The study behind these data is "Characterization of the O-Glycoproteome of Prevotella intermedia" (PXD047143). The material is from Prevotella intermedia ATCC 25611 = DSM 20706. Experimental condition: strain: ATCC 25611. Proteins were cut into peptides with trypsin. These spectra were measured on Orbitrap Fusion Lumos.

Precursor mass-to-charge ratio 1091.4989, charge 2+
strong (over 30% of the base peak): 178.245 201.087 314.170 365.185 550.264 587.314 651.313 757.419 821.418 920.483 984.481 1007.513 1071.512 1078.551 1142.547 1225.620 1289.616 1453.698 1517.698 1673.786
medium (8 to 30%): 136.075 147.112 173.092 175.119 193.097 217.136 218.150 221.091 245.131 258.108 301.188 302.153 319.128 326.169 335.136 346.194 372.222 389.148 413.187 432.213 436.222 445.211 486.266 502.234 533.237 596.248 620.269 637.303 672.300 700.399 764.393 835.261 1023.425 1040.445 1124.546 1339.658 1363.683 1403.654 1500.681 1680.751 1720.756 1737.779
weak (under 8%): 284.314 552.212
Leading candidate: AELMGYNNFASYGLTNAM(+15.99)AK (secure, 99%)
Error: -1.8 ppm
Matched intensity: 88%
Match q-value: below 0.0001
Precursor neutral mass: 2180.983 Da
Residues whose order the peaks leave open: A1-E2
Peaks accounted for: 147.112 is y1, 218.150 is y2, 365.185 is y3, 436.222 is y4, 550.264 is y5, 651.313 is y6, 764.393 is y7, 821.418 is y8, 984.481 is y9, 1071.512 is y10, 1142.547 is y11, 1289.616 is y12, 1403.654 is y13, 1517.698 is y14, 1680.751 is y15, 1737.779 is y16, 201.087 is b2, 314.170 is b3, 445.211 is b4, 502.234 is b5, 1040.445 is b9, 301.188 is y3-CH4SO, 372.222 is y4-CH4SO, 486.266 is y5-CH4SO, 533.237 is y5-NH3, 587.314 is y6-CH4SO, 700.399 is y7-CH4SO, 757.419 is y8-CH4SO, 920.483 is y9-CH4SO, 1007.513 is y10-CH4SO, 1078.551 is y11-CH4SO, 1124.546 is y11-H2O, 1225.620 is y12-CH4SO, 1339.658 is y13-CH4SO, 1453.698 is y14-CH4SO, 1500.681 is y14-NH3, 1673.786 is y16-CH4SO, 1720.756 is y16-NH3, 1023.425 is b9-NH3, 173.092 is a2, 193.097 is int GY-CO, 217.136 is int LM-CO, 221.091 is int GY, 245.131 is int LM, 302.153 is int LMG, 335.136 is int GYN, 136.075 is Imm-Y